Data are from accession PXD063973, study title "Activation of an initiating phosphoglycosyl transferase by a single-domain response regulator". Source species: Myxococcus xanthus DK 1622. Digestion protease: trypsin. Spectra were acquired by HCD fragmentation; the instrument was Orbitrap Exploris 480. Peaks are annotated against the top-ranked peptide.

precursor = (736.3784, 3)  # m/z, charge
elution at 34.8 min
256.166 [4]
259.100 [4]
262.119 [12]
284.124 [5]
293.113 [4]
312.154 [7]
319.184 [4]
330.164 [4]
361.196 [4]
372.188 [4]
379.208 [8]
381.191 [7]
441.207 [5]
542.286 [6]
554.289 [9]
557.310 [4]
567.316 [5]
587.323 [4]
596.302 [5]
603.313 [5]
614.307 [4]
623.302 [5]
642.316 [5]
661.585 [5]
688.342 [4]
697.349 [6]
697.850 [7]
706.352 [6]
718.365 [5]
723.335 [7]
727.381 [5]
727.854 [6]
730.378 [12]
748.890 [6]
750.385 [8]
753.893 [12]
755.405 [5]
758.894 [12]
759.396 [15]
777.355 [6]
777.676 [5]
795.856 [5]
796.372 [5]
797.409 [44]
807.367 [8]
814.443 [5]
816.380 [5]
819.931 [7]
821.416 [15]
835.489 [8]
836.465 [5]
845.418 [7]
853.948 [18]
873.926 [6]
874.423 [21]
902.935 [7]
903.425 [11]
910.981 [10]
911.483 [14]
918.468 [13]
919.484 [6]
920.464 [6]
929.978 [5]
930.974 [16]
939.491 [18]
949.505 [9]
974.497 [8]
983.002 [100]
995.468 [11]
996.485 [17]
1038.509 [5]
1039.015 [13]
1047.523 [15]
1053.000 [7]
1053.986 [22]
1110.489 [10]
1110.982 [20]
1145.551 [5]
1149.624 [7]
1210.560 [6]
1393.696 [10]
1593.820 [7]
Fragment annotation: y5 = 603.31, y6 +F = 750.39, y7 +A = 821.42, y8 +K = 949.51, y10 +SL = 1149.62, y12 +ED = 1393.70, y12++ = 697.35, y13++ +L = 753.89, y14 +S = 1593.82, y14++ = 797.41, y15++ +L = 853.95, y16++ +N = 910.98, y17++ +G = 939.49, y18++ +S = 983.00, y19++ +E = 1047.52, b3 +LES = 330.16, b6 +GNL = 614.31, b8 +SL = 814.44, b11 +EDS = 1145.55, y12-H2O++ = 688.34, y17-NH3++ = 930.97, y18-NH3++ = 974.50, y19-H2O++ = 1038.51, y19-NH3++ = 1039.02, b3-H2O = 312.15, b6-H2O = 596.30, parent-H2O+++ = 730.38, internal SGNL = 372.19, y12++ isotope = 697.85, y16++ isotope = 911.48
Peptide: LESGNLSLEDSLKAFEEGIR
Estimated probability: 99%
Theoretical neutral mass: 2206.1117 Da
Precursor error: +0.7 ppm
Intensity explained: 50%
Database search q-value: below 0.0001
Organism: Myxococcus xanthus